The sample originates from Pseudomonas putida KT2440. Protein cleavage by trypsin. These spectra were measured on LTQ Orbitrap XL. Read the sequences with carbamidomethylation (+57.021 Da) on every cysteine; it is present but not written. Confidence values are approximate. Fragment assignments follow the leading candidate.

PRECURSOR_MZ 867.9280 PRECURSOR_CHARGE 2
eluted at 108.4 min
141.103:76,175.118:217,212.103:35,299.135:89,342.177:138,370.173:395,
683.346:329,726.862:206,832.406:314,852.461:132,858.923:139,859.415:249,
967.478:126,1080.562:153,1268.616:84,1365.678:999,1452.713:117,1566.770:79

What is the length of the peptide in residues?
It has 16 residues.

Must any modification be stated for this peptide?
No, there is none to report.

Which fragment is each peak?
1365.678 [y(12)], 370.173 [b(4)], 683.346 [y(12) 2+], 832.406 [y(15) 2+], 859.415 [precursor-NH3 2+], 175.118 [y(1)], 726.862 [y(13) 2+], 1080.562 [y(9)], 858.923 [precursor-H2O 2+], 342.177 [a(4)], 852.461 [y(7)], 967.478 [y(8)], 1452.713 [y(13)], 299.135 [PNS internal], 1268.616 [y(11)], 1566.770 [y(14)], 141.103 [a(2)], 212.103 [PN internal]

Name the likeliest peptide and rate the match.
APNSPGMLDESYGLKR
Estimated confidence: confident, 99%

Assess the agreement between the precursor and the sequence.
Calculation gives m/z 867.9276, hence an error of +0.4 ppm.

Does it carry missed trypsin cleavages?
No cut occurred after K15, so the count is 1.

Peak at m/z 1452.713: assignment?
m/z 1452.713: y(13), the last 13 residues (SPGMLDESYGLKR), charge 1+.

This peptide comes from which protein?
Z-ring associated protein G (PP_1309, Q88NA3), residues 130 to 145.